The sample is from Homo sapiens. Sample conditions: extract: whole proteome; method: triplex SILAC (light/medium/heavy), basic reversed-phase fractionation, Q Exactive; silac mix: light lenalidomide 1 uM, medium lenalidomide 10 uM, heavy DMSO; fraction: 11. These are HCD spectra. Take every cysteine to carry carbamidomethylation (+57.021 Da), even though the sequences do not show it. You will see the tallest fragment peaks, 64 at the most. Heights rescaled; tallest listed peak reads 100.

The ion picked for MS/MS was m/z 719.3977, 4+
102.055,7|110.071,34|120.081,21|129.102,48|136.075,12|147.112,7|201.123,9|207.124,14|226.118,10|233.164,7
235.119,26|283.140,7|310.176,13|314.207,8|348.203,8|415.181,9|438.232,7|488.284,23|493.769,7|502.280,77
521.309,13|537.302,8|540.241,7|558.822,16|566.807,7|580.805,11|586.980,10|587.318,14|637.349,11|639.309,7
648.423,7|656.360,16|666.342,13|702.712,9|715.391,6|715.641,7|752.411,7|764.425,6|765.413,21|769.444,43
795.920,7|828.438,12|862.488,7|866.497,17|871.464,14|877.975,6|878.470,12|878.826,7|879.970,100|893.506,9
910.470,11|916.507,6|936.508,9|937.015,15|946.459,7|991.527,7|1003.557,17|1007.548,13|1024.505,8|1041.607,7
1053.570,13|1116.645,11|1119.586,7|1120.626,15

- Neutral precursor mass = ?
  In daltons, 2873.562, from (m/z − 1.00728) × 4.

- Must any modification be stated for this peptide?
  No modifications to list.

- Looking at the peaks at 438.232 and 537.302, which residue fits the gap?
  Delta = 99.070; match: valine (V) (residue mass 99.068).

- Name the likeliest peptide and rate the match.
  KLDGEIIPHIPANQEVLNKVEVQYK 99%

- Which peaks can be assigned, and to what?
  102.055 (imm E), 110.071 (imm H), 129.102 (y1-H2O), 136.075 (imm Y), 147.112 (y1), 207.124 (internal-PH-CO), 235.119 (internal-PH), 283.140 (internal-PAN), 310.176 (y2), 348.203 (internal-IPH), 415.181 (internal-LDGE), 438.232 (y3), 493.769 (b9-NH3^2), 502.280 (b9^2), 537.302 (y4), 540.241 (internal-PANQE), 558.822 (b10^2), 586.980 (y15^3), 587.318 (y15^3+i), 639.309 (internal-PANQEV), 656.360 (b6), 666.342 (y5), 702.712 (y18^3), 752.411 (b7-NH3), 765.413 (y6), 769.444 (b7), 795.920 (y13^2), 828.438 (b15^2), 866.497 (b8), 871.464 (y15-NH3^2), 877.975 (b16^2), 878.470 (y23^3), 879.970 (y15^2), 893.506 (y7), 936.508 (y16^2), 937.015 (y16^2+i), 991.527 (b18^2), 1003.557 (b9), 1007.548 (y8), 1053.570 (y18^2), 1116.645 (b10), 1120.626 (y9)

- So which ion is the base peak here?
  Assignment for m/z 879.970: y15^2, i.e. the last 15 residues (PANQEVLNKVEVQYK), charge 2+.